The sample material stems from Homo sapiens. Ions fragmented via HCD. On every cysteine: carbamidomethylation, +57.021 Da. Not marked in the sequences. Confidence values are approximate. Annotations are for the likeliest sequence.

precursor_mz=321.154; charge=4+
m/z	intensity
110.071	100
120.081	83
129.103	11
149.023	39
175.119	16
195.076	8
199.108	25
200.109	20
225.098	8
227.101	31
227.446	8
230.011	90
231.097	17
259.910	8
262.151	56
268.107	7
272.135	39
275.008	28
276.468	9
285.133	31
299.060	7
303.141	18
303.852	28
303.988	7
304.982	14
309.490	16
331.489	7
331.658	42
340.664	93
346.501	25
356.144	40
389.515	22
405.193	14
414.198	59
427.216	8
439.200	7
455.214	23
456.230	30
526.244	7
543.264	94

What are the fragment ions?
175.119 y1 +R; 262.151 y2 +S; 200.109 y3²⁺ +H; 456.230 y4 +G; 543.264 y5 +S; 272.135 y5²⁺; 340.664 y6²⁺ +H; 227.446 y6³⁺; 414.198 y7²⁺ +F; 276.468 y7³⁺; 309.490 y8³⁺ +V; 227.101 b2 +PE; 356.144 b3 +E; 455.214 b4 +V; 439.200 y4-NH3; 331.658 y6-H2O²⁺; 405.193 y7-H2O²⁺; 199.108 a2; 427.216 a4; 225.098 int HS; 285.133 int FH; 110.071 immonium H; 120.081 immonium F

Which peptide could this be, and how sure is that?
PEEVFHSGHSR
Probability correct: 0.99